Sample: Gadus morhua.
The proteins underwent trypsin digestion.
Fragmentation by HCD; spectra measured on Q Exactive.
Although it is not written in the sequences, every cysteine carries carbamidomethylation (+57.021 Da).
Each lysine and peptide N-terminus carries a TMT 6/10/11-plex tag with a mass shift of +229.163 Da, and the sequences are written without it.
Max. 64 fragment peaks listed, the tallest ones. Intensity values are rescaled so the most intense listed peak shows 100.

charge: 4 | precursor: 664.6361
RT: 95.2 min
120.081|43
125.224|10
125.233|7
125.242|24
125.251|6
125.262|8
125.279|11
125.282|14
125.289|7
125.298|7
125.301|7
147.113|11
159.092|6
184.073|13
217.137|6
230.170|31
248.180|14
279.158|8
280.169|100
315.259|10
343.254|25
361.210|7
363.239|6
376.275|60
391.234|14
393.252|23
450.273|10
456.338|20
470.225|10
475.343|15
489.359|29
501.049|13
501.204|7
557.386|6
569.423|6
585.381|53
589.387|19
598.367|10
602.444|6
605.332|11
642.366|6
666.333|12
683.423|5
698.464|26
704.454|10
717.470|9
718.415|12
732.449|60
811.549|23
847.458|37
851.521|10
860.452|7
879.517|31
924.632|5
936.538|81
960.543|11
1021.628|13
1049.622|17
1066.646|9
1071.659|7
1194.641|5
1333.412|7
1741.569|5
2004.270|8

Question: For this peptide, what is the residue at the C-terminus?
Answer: Lysine (K).

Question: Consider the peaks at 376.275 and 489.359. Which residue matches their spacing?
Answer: Gap of 113.084 observed, consistent with residue mass 113.084 for leucine or isoleucine (L/I).

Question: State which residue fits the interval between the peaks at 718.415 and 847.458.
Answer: A difference of 129.043 is observed; it matches glutamate (E), residue mass 129.043.

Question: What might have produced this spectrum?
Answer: MPFLEIFSPPPVPSGLDLLK
Estimated confidence: near certain
Alternative assignments: n/a

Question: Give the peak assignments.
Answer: 120.081: imm(F); 230.170: intact tag; 361.210: b1; 376.275: y1; 391.234: PPPV internal; 470.225: PSGLD internal; 489.359: y2; 602.444: y3; 605.332: b3; 717.470: y4; 718.415: b4; 847.458: b5; 960.543: b6; 1071.659: y8; 1194.641: b8